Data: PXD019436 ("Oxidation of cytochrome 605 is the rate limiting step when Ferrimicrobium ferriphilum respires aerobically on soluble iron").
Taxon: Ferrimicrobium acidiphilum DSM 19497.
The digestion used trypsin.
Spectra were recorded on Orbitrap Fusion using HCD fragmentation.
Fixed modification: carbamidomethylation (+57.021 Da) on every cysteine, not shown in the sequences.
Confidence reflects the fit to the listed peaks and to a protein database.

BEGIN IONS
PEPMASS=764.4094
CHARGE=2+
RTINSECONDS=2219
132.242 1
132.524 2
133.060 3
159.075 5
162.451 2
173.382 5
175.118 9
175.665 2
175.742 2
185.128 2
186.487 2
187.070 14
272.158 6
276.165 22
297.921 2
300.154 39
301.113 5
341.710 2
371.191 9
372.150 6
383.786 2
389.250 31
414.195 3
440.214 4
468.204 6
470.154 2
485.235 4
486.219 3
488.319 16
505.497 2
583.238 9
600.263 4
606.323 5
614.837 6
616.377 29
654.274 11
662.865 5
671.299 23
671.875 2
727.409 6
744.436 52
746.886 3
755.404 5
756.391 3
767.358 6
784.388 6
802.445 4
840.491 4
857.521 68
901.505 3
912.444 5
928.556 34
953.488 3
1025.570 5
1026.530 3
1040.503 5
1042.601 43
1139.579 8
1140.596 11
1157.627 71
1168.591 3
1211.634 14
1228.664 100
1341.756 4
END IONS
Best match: DAIADNALQQVLTR, almost certain, 99%
PTMs: none
Calculated monoisotopic mass: 1526.8053 Da
Share of listed intensity explained: 92%
Cleavages seen: 12 of 13
From protein: Isocitrate dehydrogenase [NADP] (icd2, A0A0D8FUQ2)
Protein positions: 259-272
Precursor neutral mass: 1526.804 Da
Order not shown by the fragments: D1-A2
Peak labels: a2 159.075; y1 175.118; internal AI 185.128; b2 187.070; a3 272.158; y2 276.165; b3 300.154; internal ADN 301.113; b4 371.191; internal ADNA 372.150; y3 389.250; b5-H2O 468.204; b5 486.219; y4 488.319; b6-NH3 583.238; b6 600.263; y11-NH3++ 606.323; y11++ 614.837; y5 616.377; b7-NH3 654.274; y12-NH3++ 662.865; b7 671.299; y6-NH3 727.409; y6 744.436; p-H2O++ 755.404; a8 756.391; b8-NH3 767.358; b8 784.388; y7-NH3 840.491; y7 857.521; b9 912.444; y8 928.556; y9-NH3 1025.570; b10 1040.503; y9 1042.601; b11 1139.579; y10-NH3 1140.596; y10 1157.627; y11-NH3 1211.634; y11 1228.664; y12 1341.756